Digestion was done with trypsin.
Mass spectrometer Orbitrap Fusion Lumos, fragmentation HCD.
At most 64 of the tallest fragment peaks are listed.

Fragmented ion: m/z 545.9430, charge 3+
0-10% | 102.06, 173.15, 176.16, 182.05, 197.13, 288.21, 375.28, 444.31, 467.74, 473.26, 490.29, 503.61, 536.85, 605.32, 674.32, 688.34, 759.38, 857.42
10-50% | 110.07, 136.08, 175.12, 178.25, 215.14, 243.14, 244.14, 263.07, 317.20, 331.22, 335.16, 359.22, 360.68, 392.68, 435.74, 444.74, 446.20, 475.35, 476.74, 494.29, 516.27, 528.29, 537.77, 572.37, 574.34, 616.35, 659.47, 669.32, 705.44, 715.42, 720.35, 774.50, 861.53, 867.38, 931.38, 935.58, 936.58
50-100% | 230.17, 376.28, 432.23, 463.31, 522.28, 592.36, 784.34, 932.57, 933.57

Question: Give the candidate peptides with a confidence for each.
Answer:
- [TMT6plex]-EYM[Oxidation]DM[Oxidation]IESK[TMT6plex]	confident

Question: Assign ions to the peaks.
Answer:
y1 376.28
y2 463.31
y3 592.36
y4 705.44
b1 359.22
b2 522.28
b3 669.32
b4 784.34
b5 931.38
y3-H2O 574.34
b3-CH4SO 605.32
b4-CH4SO 720.35
b5-CH4SO 867.38
a1 331.22
a2 494.29
immonium E 102.06
immonium Y 136.08
cleaved tag 230.17

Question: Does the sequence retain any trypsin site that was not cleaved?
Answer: Missed cleavages: none.

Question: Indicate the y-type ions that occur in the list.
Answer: y1, y2, y3 and y4.

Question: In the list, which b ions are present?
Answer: b1, b2, b3, b4 and b5.

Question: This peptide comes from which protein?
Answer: Altronate dehydratase (Dhaf_4418, B8FVM1), residues 213 to 221.